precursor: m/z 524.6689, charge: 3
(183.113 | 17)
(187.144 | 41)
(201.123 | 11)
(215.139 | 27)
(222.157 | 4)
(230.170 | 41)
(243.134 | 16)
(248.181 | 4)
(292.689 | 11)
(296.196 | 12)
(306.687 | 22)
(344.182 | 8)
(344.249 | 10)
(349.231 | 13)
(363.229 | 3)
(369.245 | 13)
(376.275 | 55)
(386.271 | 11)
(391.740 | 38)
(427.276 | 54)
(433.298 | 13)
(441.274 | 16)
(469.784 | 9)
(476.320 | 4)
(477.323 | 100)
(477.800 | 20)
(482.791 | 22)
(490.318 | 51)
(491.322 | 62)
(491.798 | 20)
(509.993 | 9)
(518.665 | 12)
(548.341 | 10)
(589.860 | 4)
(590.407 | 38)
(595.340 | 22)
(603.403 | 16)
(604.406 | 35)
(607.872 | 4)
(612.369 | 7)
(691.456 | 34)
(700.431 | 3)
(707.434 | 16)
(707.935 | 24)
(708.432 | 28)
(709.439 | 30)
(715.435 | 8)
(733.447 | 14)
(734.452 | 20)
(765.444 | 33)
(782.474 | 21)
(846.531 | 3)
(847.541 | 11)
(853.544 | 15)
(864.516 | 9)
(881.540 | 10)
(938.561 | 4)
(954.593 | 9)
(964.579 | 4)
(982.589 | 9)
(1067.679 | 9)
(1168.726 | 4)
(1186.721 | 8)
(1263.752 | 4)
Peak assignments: y1 376.28; y2 477.32; y3 590.41; y4 691.46; y6 847.54; y9 1186.72; b1 386.27; b3 612.37; b3²⁺ 306.69; b4²⁺ 363.23; b5 782.47; b5²⁺ 391.74; b6 881.54; b6²⁺ 441.27; b7 982.59; b7²⁺ 491.80; b8²⁺ 548.34; b3-NH3 595.34; b4-H2O 707.43; b5-NH3 765.44; b6-NH3 864.52; b7-H2O 964.58; b7-H2O²⁺ 482.79; b9-H2O²⁺ 589.86; a6 853.54; a7 954.59; p-H2O³⁺ 518.67; internal VT-H2O 183.11; internal TL-CO 187.14; internal VT 201.12; internal TL 215.14; internal EL 243.13; intact tag 230.17
Proposed sequence: (tmt)-RPELGVTLTK(tmt)
Assignment confidence: confident
Modifications: a TMT 6/10/11-plex tag on the N-terminus and a TMT 6/10/11-plex tag on K10; Backbone bonds with an ion: 8 of 9; Observed mass: 1570.985 Da; Order taken from the database: P2-E3

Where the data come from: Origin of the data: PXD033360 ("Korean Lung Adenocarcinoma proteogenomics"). The origin of the sample is Homo sapiens. Experimental condition: material: lung tissue; clinical group: never-smoker lung adenocarcinoma without EGFR or ALK alteration; extract: tryptic peptides, high-pH reversed-phase fraction, global proteome; fraction: 12. Enzyme: trypsin. The peptide ions were fragmented by HCD; the mass spectrometer was Q Exactive.